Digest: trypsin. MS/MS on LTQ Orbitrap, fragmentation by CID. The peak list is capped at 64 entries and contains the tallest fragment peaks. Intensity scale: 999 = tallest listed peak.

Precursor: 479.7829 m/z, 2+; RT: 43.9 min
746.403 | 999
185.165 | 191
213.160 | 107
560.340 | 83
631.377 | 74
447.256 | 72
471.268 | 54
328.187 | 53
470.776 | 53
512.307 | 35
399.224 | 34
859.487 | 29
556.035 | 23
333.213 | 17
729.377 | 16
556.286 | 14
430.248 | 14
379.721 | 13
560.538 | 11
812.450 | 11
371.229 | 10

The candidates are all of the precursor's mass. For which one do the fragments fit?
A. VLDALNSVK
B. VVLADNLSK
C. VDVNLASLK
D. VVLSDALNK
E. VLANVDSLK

A = VLDALNSVK.

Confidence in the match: 99%
Identified fragments: a2 (185.165); b2 (213.160); b3 (328.187); y3 (333.213); a4 (371.229); b4 (399.224); y8++ (430.248); y4 (447.256); precursor-H2O++ (470.776); precursor-NH3++ (471.268); b5 (512.307); y5 (560.340); y6 (631.377); y7-NH3 (729.377); y7 (746.403); b8 (812.450); y8 (859.487)